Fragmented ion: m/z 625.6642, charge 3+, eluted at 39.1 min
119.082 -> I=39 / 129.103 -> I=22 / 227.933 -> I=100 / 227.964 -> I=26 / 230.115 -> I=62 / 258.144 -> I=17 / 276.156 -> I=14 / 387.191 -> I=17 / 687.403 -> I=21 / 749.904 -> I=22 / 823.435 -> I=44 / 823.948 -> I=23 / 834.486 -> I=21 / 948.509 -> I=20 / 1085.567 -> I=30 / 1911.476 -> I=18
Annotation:
y2 +EK: 276.156
y6: 687.403
y7 +F: 834.486
y8 +N: 948.509
y9 +H: 1085.567
y13(2+): 749.904
y14(2+) +F: 823.435
b2 +TQ: 230.115
y1-18: 129.103
y2-18: 258.144
y3-17: 387.191
Proposed sequence: TQFGDKIHNFGLIQEK
Estimated probability: 0.90
Close rivals: none close
Calculated mass: 1873.9686 Da
Backbone bonds with an ion: 7 of 15
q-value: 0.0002
Precursor neutral mass: 1873.971 Da
Residues the ladder does not order: T1-Q2, G4-I7, G11-Q14, E15-K16

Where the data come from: Organisms in this study: Mus musculus and Heterocephalus glaber. Recorded for this sample: extract: in-gel tryptic digest. The digesting enzyme was trypsin. Acquired on Orbitrap Exploris 480 with HCD.